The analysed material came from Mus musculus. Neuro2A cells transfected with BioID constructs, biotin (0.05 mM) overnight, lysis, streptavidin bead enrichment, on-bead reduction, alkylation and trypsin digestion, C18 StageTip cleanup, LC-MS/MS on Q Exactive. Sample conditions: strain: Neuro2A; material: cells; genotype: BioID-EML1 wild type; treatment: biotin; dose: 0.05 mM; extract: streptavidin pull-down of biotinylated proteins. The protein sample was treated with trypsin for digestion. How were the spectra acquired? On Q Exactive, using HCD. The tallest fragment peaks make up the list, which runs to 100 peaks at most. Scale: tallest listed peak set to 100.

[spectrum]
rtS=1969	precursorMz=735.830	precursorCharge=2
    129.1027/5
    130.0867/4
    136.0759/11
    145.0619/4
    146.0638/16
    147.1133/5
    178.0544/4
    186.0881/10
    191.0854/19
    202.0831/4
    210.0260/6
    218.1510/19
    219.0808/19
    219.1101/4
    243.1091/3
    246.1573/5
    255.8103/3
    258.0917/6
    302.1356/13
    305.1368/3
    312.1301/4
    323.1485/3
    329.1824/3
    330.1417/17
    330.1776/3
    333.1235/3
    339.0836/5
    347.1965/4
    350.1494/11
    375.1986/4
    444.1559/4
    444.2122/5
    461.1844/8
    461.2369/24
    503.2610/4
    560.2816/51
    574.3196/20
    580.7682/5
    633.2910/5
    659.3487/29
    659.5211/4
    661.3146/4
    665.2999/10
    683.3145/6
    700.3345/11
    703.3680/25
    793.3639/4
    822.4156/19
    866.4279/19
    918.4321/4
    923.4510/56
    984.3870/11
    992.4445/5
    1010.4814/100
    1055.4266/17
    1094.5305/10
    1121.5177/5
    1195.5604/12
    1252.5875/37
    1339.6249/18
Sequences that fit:
1) MSGGQSGYELNEAK (very high)
Chemical formula: C60H95N17O24S
Calculated mass: 1469.6457 Da
Share of listed intensity explained: 63%
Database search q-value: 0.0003
From protein: Protein WWC2 (Wwc2, Q6NXJ0)
Protein's organism: Mus musculus
Measured neutral mass: 1469.645 Da
Marked peaks: y1+ +K = 147.11; y2+ +A = 218.15; y3+ +E = 347.20; y4+ +N = 461.24; y5+ +L = 574.32; y6+ +E = 703.37; y7+ +Y = 866.43; y8+ +G = 923.45; y9+ +S = 1010.48; y11+ +GQ = 1195.56; y12+ +G = 1252.59; y13+ +S = 1339.62; b2+ +MS = 219.08; b4+ +GG = 333.12; b5+ +Q = 461.18; y1-H2O+ = 129.10; y1-NH3+ = 130.09; y3-H2O+ = 329.18; y4-NH3+ = 444.21; y10-NH3+ = 1121.52; y13-H2O++ = 661.31; b3-H2O+ = 258.09; b5-NH3+ = 444.16; a2+ = 191.09; int(SG) = 145.06; int(GQ) = 186.09; int(SGG) = 202.08; int(GGQ) = 243.11; int(SGGQ) = 330.14; immonium Y = 136.08